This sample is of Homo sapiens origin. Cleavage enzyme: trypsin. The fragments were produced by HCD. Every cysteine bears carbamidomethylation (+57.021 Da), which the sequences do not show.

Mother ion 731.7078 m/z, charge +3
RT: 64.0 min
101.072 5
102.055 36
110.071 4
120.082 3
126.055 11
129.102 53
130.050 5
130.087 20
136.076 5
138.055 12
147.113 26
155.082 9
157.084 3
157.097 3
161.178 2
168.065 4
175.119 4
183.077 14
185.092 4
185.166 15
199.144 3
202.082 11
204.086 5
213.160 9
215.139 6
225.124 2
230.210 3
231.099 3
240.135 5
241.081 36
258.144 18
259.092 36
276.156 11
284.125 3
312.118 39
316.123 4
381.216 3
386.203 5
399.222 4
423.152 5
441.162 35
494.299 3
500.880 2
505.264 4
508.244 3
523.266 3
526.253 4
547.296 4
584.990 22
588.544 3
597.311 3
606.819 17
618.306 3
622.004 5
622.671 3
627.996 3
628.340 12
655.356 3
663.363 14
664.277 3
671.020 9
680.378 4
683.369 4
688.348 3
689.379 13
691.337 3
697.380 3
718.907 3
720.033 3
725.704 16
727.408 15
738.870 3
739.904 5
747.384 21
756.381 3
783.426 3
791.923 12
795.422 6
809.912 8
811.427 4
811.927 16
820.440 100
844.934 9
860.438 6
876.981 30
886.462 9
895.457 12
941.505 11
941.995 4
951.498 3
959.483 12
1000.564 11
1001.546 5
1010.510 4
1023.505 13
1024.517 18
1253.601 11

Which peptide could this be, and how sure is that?
[Gln->pyro-Glu]-QAEEIGEKLHRTELATQEK, probability 99%

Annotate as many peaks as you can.
101.072 is imm. Q, 102.055 is imm. E, 110.071 is imm. H, 129.102 is y1-H2O, 130.087 is y1-NH3, 147.113 is y1, 155.082 is a2, 183.077 is b2, 231.099 is TE internal, 241.081 is EE-H2O internal, 258.144 is y2-H2O, 259.092 is EE internal, 276.156 is y2, 284.125 is a3, 312.118 is b3, 386.203 is y3-H2O, 423.152 is b4-H2O, 441.162 is b4, 505.264 is y4, 606.819 is y10++, 663.363 is y11++, 671.020 is y17+++, 688.348 is b12++, 689.379 is y6, 718.907 is y12-NH3++, 725.704 is prec-H2O+++, 727.408 is y12++, 783.426 is y13-NH3++, 791.923 is y13++, 811.427 is y14-H2O++, 811.927 is y14-NH3++, 820.440 is y14++, 844.934 is b15++, 876.981 is y15++, 886.462 is b16-H2O++, 895.457 is b16++, 941.505 is y16++, 959.483 is b17++